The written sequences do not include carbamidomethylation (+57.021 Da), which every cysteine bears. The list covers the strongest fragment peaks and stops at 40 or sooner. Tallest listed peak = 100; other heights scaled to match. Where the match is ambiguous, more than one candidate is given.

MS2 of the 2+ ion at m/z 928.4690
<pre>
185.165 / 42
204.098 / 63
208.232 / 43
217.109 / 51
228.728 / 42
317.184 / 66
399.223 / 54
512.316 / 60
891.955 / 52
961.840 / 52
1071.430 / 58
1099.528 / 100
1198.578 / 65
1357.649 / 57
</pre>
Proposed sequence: LVDALEDLDDVQNVIAN - 90%
Chemical formula: C79H130N20O31
Calculated mass: 1854.9211 Da
Mass error: +1.3 ppm
Intensity explained: 56%
Backbone bonds with an ion: 6 of 16
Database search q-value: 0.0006
Source protein: Probable transcriptional regulatory protein FEAC_02710 (FEAC_02710, A0A0D8FY58)
Measured neutral mass: 1854.923 Da
Fragment ions: {"185.165": "a2", "204.098": "y2", "317.184": "y3", "399.223": "b4", "512.316": "b5", "1099.528": "b10", "1198.578": "b11"}

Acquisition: Sampled organism(s): Ferrimicrobium acidiphilum DSM 19497. Sample details: strain: DSM 19497; material: cells. Digestion protease: trypsin. The spectra come from Orbitrap Fusion, and fragmentation was by HCD.